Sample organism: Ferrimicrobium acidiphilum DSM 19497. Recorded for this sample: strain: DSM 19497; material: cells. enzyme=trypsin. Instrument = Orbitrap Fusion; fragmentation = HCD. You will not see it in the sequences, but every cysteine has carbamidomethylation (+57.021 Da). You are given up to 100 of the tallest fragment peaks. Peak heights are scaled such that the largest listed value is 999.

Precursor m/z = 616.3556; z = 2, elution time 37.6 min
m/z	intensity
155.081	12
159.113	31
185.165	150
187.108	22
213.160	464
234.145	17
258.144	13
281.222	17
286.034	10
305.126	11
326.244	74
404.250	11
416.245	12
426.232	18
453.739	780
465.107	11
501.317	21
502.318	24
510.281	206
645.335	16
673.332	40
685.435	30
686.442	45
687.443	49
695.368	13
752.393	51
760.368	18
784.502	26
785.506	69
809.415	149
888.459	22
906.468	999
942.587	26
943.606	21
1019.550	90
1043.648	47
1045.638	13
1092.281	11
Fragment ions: PG internal (155.081) | a(2) (185.165) | b(2) (213.160) | y(2) (234.145) | GIS internal (258.144) | b(3) (326.244) | y(4) (404.250) | y(10)^2 (453.739) | y(11)^2 (510.281) | y(7) (695.368) | y(8) (752.393) | y(9) (809.415) | y(10)-18 (888.459) | y(10) (906.468) | y(11) (1019.550)
Match: VLLPGGGSFGISK
Estimated confidence: 0.99
Formula: C57H94N14O16; Precursor mass error: -0.5 ppm; Bond coverage: 7 of 12